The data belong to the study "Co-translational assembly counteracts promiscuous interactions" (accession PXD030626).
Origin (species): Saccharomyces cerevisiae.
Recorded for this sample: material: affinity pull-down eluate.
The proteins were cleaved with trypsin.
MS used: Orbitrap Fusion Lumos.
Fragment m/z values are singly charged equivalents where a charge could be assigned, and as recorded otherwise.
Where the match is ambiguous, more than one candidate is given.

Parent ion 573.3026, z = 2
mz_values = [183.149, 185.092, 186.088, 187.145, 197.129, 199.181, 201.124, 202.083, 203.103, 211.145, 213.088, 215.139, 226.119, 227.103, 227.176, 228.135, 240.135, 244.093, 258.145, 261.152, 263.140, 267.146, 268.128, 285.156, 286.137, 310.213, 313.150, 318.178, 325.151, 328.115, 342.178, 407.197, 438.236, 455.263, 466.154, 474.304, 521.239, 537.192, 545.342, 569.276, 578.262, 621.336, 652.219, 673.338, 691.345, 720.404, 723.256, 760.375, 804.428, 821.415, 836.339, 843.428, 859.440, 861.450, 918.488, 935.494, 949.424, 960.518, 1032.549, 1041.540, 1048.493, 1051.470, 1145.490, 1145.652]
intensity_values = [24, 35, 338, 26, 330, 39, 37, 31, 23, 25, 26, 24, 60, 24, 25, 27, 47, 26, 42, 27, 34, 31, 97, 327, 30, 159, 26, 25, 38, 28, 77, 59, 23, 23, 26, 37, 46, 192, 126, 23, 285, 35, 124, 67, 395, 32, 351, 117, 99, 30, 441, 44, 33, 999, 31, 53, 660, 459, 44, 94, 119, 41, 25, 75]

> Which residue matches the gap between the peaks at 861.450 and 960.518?
Between the peaks lies a gap of 99.068, matching valine (V), for which the residue mass is 99.068.

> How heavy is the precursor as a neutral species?
Result 1144.591 Da; calc: (m/z − 1.00728) × 2.

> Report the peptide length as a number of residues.
11 residues in total.

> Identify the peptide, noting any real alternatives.
NAVGILGNMEK (secure, 99%)

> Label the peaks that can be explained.
407.197: y3, 521.239: y4, 578.262: y5, 691.345: y6, 804.428: y7, 861.450: y8, 960.518: y9, 186.088: b2, 285.156: b3, 342.178: b4, 455.263: b5, 258.145: y2-H2O, 673.338: y6-H2O, 267.146: b3-H2O, 268.128: b3-NH3, 325.151: b4-NH3, 438.236: b5-NH3, 199.181: IL-CO internal, 227.176: IL internal, 228.135: AVG internal

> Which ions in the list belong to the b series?
b2, b3, b4 and b5.

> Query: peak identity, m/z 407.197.
What appears at m/z 407.197 is y3, namely the last 3 residues (MEK), charge 1+.

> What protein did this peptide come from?
ER-retained PMA1-suppressing protein 1 (EPS1, P40557), residues 686 to 696.